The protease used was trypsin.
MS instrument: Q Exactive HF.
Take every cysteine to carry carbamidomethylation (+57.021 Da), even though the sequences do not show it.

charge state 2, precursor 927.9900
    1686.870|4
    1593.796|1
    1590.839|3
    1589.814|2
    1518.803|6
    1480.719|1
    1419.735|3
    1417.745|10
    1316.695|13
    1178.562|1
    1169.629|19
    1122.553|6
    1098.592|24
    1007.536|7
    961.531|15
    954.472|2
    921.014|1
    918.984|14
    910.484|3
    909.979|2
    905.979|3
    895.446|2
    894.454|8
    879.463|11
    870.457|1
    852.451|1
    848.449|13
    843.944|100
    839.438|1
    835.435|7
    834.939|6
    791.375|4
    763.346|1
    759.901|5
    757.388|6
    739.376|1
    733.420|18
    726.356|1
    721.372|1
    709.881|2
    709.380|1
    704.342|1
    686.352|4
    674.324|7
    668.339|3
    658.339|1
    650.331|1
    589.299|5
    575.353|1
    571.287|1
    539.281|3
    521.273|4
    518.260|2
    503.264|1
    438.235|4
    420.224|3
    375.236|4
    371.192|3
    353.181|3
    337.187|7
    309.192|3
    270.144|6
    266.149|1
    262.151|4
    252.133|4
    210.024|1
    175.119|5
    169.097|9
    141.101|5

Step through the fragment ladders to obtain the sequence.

The precursor's neutral mass is 1853.965 Da, given m/z 927.9900 and charge 2+.

y series read C-terminus first; origin at water plus a proton (19.018):
y1 175.119: +156.101 = R
y2 262.151: +87.032 = S
y3 375.236: +113.085 = L/I
y5 575.353: +200.117 = perhaps L/I + S, or T + V (order unknown)
y7 733.420: +158.067 = perhaps A + S, or G + T (order unknown)
y8 848.449: +115.029 = D
y9 961.531: +113.082 = L/I
y10 1098.592: +137.061 = H
y11 1169.629: +71.037 = A
y12 1316.695: +147.066 = F
y13 1417.745: +101.050 = T
y14 1518.803: +101.058 = T
MH+ minus the last y ion: 336.17 = an open gap

b fragments, read from the N-terminus, starting with one proton (1.007):
b2 169.097: +168.090 = perhaps A + P (order unknown)
b3 266.149: +97.052 = P
b4 337.187: +71.038 = A
b5 438.235: +101.048 = T
b6 539.281: +101.046 = T
b7 686.352: +147.071 = F
b8 757.388: +71.036 = A
b9 894.454: +137.066 = H
b10 1007.536: +113.082 = L/I
b11 1122.553: +115.017 = D

So far the sequence reads <168.090>PATTFAHLD<158.067><200.117>LSR, with masses in place of the unread parts. Leu and Ile weigh the same, so both are written L.

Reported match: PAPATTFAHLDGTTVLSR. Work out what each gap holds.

PA accounts for the 168.090 gap (calc. 168.090).
GT accounts for the 158.067 gap (calc. 158.069).
TV accounts for the 200.117 gap (calc. 200.116).
Total: 1853.964 Da calculated, 1853.965 Da from the precursor.

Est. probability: 99%
Explained peaks:
141.101: a2+
169.097: b2+
175.119: y1+
252.133: int(PAT-H2O)
262.151: y2+
266.149: b3+
270.144: int(PAT)
309.192: a4+
337.187: b4+
371.192: int(PATT)
375.236: y3+
420.224: b5-H2O+
438.235: b5+
518.260: int(PATTF)
521.273: b6-H2O+
539.281: b6+
575.353: y5+
589.299: int(PATTFA)
650.331: y12-NH3++
668.339: b7-H2O+
686.352: b7+
709.380: y13++
709.881: y13++ iso1
733.420: y7+
739.376: b8-H2O+
757.388: b8+
759.901: y14++
834.939: y16-H2O++
835.435: y16-NH3++
843.944: y16++
848.449: y8+
870.457: y17-H2O++
879.463: y17++
894.454: b9+
918.984: precursor-H2O++
961.531: y9+
1007.536: b10+
1098.592: y10+
1122.553: b11+
1169.629: y11+
1316.695: y12+
1417.745: y13+
1518.803: y14+
1589.814: y15+
1686.870: y16+